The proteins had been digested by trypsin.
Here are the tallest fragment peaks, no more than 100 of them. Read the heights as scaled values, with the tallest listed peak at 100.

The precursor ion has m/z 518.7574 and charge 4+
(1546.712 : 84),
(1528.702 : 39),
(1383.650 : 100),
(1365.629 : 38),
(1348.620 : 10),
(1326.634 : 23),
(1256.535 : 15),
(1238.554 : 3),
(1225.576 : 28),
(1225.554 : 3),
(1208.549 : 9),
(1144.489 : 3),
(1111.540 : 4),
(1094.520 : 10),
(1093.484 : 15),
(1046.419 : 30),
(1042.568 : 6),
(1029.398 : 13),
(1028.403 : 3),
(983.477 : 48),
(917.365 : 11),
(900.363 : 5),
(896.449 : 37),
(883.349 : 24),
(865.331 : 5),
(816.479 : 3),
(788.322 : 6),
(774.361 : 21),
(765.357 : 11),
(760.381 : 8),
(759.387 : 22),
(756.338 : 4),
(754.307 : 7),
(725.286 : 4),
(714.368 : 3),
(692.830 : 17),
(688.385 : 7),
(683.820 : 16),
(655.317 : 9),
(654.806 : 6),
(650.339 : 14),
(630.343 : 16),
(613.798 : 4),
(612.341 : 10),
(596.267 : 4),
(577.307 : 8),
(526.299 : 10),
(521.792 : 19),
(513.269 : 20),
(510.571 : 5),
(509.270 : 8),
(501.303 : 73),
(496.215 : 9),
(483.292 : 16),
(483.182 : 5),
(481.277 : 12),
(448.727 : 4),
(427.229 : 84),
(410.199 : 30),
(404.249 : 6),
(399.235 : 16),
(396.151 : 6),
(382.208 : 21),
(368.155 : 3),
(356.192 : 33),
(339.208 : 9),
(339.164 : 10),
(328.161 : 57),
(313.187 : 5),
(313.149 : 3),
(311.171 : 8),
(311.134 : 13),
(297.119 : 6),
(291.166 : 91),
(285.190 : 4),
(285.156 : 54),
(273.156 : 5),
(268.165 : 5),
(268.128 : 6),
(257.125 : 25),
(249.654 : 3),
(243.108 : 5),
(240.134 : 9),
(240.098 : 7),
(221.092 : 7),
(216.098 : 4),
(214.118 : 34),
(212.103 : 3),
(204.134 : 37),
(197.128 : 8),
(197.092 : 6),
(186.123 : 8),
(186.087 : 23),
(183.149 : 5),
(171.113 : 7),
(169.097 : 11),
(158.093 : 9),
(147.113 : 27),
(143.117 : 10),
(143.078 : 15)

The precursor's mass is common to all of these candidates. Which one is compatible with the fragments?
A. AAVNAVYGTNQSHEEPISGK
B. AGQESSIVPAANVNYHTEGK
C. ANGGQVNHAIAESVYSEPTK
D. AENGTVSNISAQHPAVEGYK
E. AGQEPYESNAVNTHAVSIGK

AAVNAVYGTNQSHEEPISGK, choice A. Matching b and y ions: 18 for A, 3 for B, 3 for C, 4 for D and 4 for E.

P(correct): 98%
Annotated peaks: y13 (1383.65), y3 (291.17), b5 (427.23), y14 (1546.71), y5 (501.30), internal-AVN (285.16), y9 (983.48), y14-H2O (1528.70), y13-H2O (1365.63), y2 (204.13), y8 (896.45), internal-VN (214.12), b4 (356.19), b5-NH3 (410.20), y11 (1225.58), y1 (147.11), internal-NA (186.09), y12 (1326.63), y7 (759.39), a5 (399.24), y13-NH3^2+ (683.82), y5-H2O (483.29), y6 (630.34), b6 (526.30), internal-AV-CO (143.12), y10-NH3 (1094.52), b4-NH3 (339.16), y6-H2O (612.34), y11-NH3 (1208.55), internal-NA-CO (158.09), y2-H2O (186.12), b6-NH3 (509.27), internal-YG (221.09), internal-AV (171.11), y4 (404.25), y12-H2O^2+ (654.81), internal-HEE (396.15), internal-NQ (243.11), y3-H2O (273.16), internal-SHEE (483.18), internal-TN (216.10), y8^2+ (448.73), y10 (1111.54)